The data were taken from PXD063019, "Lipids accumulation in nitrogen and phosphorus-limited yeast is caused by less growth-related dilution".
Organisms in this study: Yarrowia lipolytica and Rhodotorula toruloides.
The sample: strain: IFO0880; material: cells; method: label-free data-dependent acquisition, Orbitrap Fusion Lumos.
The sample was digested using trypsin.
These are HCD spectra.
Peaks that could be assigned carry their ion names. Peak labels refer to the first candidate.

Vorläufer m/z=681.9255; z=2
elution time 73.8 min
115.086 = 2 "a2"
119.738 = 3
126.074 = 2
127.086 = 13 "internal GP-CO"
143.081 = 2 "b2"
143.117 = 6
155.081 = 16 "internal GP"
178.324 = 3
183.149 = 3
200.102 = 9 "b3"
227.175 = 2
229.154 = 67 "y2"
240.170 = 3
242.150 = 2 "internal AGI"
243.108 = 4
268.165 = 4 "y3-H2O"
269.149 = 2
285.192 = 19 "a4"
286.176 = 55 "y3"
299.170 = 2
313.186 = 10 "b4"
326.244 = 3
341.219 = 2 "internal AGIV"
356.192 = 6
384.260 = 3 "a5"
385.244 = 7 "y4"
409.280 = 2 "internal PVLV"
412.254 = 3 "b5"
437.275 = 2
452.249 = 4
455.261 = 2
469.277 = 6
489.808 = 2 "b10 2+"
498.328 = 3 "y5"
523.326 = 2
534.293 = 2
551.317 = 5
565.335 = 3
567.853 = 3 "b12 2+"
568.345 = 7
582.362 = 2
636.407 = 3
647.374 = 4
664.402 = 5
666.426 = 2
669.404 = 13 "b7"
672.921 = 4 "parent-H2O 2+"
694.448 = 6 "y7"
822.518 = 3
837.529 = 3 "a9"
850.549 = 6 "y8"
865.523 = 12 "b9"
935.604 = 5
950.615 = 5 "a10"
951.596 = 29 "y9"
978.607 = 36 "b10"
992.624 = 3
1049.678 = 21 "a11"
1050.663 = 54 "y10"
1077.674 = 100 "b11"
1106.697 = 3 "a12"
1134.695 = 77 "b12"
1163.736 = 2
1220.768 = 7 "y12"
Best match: AAGIVTRPVLVGPI (99%)
Modifications: none | Elemental formula: C63H111N17O16 | Calculated mass: 1361.8395 Da | Error: -2.2 ppm | Bonds covered: 10 of 13 | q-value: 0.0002 | Measured neutral mass: 1361.836 Da | Cleavage: one end was not made by the enzyme | Stretches of unproven order: P8-V9, P13-I14